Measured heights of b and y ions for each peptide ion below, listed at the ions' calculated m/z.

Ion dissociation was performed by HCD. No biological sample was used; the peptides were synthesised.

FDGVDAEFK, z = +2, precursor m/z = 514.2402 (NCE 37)
147.113 29 y1
263.103 45 b2
294.181 100 y2
320.124 28 b3
419.193 2 b4
423.224 16 y3
494.261 36 y4
609.288 45 y5
708.356 5 y6
734.299 2 b7
765.378 49 y7
880.405 34 y8

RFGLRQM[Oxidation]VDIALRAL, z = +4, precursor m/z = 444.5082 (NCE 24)
132.102 17 y1
203.139 3 y2
236.666 2 y4(2+)
272.184 6 y5(2+)
302.497 6 b7(3+)
315.695 2 b5(2+)
328.726 2 y6(2+)
359.240 10 y3
373.862 9 b9(3+)
379.725 9 b6(2+)
453.242 26 b7(2+)
472.324 52 y4
502.777 12 b8(2+)
543.361 55 y5
560.290 100 b9(2+)
616.832 34 b10(2+)
652.351 7 b11(2+)
656.445 12 y6
771.472 5 y7

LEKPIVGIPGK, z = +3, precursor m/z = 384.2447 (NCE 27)
147.113 8 y1
151.097 7 y3(2+)
204.134 13 y2
243.134 7 b2
285.684 2 y6(2+)
291.186 1 b5(2+)
301.187 100 y3
369.231 1 b7(2+)
371.229 2 b3
390.753 7 y8(2+)
414.271 3 y4
454.800 5 y9(2+)
468.282 2 b4
471.293 24 y5
519.321 2 y10(2+)
570.361 10 y6
581.366 13 b5
680.434 1 b6
683.445 1 y7
737.456 13 b7
780.498 13 y8
850.540 1 b8

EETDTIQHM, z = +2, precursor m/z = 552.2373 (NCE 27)
150.058 7 y1
259.092 30 b2
287.117 68 y2
360.140 3 b3
415.176 51 y3
423.195 22 y7(2+)
528.260 64 y4
629.308 84 y5
744.334 70 y6
845.382 100 y7
974.425 6 y8

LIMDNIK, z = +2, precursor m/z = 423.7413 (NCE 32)
147.113 14 y1
227.175 13 b2
245.137 2 y4(2+)
260.197 12 y2
310.657 1 y5(2+)
358.216 1 b3
367.199 1 y6(2+)
374.240 16 y3
473.243 1 b4
489.267 16 y4
587.286 2 b5
620.307 100 y5
733.391 25 y6

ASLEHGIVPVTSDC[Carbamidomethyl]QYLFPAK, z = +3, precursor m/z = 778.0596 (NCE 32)
147.113 28 y1
159.076 6 b2
218.150 15 y2
298.145 5 b6(2+)
315.203 95 y3
452.748 22 b9(2+)
462.271 44 y4
538.262 10 b5
552.806 5 b11(2+)
575.355 12 y5
595.283 14 b6
708.367 35 b7
738.419 17 y6
807.436 100 b8
866.477 9 y7
1003.557 17 b10
1009.488 7 b18(2+)
1104.605 8 b11
1141.535 8 y9
1228.567 14 y10
1329.614 13 y11

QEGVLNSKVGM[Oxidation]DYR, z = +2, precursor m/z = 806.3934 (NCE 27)
175.119 3 y1
258.108 5 b2
315.130 9 b3
338.182 100 y2
414.198 18 b4
453.209 4 y3
527.282 4 b5
543.256 3 y9(2+)
599.798 13 y10(2+)
641.325 3 b6
657.266 29 y5
677.843 41 y12(2+)
742.364 16 y13(2+)
756.334 25 y6
856.452 8 b8
884.429 12 y7
955.521 8 b9
971.461 20 y8
1085.504 32 y9
1198.589 31 y10
1274.604 23 b12
1354.678 4 y12

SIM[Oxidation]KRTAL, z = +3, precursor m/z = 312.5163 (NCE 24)
132.102 25 y1
201.123 15 b2
294.695 3 y5(2+)
304.187 8 y3
368.213 100 y6(2+)
402.723 21 b7(2+)
424.755 52 y7(2+)
460.288 8 y4
588.383 11 y5
735.418 4 y6

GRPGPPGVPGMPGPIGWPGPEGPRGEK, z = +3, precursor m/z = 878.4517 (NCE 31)
147.113 4 y1
214.130 5 b2
233.132 1 b5(2+)
333.177 1 y3
359.703 2 b8(2+)
408.230 2 b9(2+)
435.227 8 y8(2+)
436.741 4 b10(2+)
463.738 5 y9(2+)
465.257 1 b5
502.261 10 b11(2+)
512.265 63 y10(2+)
550.787 3 b12(2+)
579.298 7 b13(2+)
586.331 2 y5
605.304 7 y11(2+)
619.331 4 b7
627.824 5 b14(2+)
633.815 7 y12(2+)
643.352 14 y6
684.366 5 b15(2+)
712.877 14 b16(2+)
718.399 22 b8
738.883 7 y14(2+)
772.395 3 y7
805.917 10 b17(2+)
815.452 2 b9
815.920 38 y16(2+)
854.443 2 b18(2+)
869.448 14 y8
872.474 13 b10
926.469 14 y9
958.478 7 y19(2+)
1003.514 54 b11
1023.522 100 y10
1024.512 48 b22(2+)
1157.588 16 b13
1209.601 6 y11
1210.613 5 y25(2+)
1266.623 16 y12
1367.725 4 b15
1379.707 3 y13
1424.747 11 b16
1476.759 4 y14
1533.781 5 y15
1610.826 8 b17
1630.834 5 y16

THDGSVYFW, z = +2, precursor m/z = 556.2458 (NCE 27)
205.097 100 y1
239.114 6 b2
352.166 61 y2
354.141 3 b3
380.667 2 b7(2+)
411.162 2 b4
454.201 1 b8(2+)
498.194 7 b5
515.229 2 y3
597.263 33 b6
760.326 91 b7
907.394 65 b8

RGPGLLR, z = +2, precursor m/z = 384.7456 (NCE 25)
175.119 100 y1
214.130 2 b2
278.184 3 y5(2+)
288.203 5 y2
306.695 2 y6(2+)
368.204 5 b4
401.287 4 y3
458.309 3 y4
481.288 39 b5
555.361 17 y5
594.372 48 b6
612.383 41 y6

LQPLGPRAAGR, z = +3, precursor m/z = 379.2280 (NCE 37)
175.119 21 y1
232.140 4 y2
242.150 12 b2
303.178 7 y3
314.188 7 y6(2+)
342.699 31 y7(2+)
374.215 21 y4
399.241 30 y8(2+)
447.767 100 y9(2+)
511.796 2 y10(2+)
684.390 2 y7
797.474 1 y8